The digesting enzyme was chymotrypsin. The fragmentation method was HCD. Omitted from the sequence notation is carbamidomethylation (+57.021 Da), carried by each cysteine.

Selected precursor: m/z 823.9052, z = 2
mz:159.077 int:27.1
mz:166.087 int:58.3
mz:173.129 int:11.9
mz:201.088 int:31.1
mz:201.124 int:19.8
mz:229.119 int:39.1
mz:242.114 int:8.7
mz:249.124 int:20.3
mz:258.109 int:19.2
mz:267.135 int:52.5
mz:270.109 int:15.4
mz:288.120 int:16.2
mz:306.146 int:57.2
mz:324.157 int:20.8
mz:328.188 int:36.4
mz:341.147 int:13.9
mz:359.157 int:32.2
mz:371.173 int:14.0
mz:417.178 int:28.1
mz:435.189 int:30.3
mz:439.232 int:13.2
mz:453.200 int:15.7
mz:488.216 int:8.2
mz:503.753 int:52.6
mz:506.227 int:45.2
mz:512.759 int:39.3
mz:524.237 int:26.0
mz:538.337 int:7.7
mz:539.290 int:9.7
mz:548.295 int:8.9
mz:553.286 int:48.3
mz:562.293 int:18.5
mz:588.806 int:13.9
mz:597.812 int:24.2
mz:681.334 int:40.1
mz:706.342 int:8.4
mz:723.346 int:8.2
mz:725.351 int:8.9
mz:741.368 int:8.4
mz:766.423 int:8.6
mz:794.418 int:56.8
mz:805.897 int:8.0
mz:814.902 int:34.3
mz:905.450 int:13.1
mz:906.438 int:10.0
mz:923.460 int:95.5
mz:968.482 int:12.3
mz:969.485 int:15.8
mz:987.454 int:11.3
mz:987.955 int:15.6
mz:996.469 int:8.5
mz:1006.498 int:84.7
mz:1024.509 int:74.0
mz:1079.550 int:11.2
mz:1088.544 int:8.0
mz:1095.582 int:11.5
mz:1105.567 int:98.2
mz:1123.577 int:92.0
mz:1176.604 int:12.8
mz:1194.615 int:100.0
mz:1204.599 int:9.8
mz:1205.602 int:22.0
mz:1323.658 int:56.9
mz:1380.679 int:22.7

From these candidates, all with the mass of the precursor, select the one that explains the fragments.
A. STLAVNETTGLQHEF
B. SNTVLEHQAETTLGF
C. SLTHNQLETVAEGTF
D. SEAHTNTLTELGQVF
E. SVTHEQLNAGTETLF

SLTHNQLETVAEGTF (C). Matched b and y fragment ions: 2 for A, 2 for B, 19 for C, 3 for D and 2 for E.

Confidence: firm
Ions assigned: 159.077: int. GT, 166.087: y1+, 173.129: a2+, 201.088: int. AE, 201.124: b2+, 249.124: y2-H2O+, 258.109: int. AEG, 267.135: y2+, 270.109: int. EGT-H2O, 288.120: int. EGT, 306.146: y3-H2O+, 324.157: y3+, 359.157: int. AEGT, 435.189: y4-H2O+, 439.232: b4+, 453.200: y4+, 503.753: b9-H2O++, 506.227: y5-H2O+, 512.759: b9++, 524.237: y5+, 553.286: b10-H2O++, 562.293: b10++, 588.806: b11-H2O++, 597.812: b11++, 681.334: b6+, 706.342: y7-H2O+, 741.368: b14++, 766.423: a7+, 794.418: b7+, 814.902: prec-H2O++, 905.450: b8-H2O+, 906.438: b8-NH3+, 923.460: b8+, 1006.498: b9-H2O+, 1024.509: b9+, 1095.582: a10+, 1105.567: b10-H2O+, 1123.577: b10+, 1176.604: b11-H2O+, 1194.615: b11+, 1323.658: b12+, 1380.679: b13+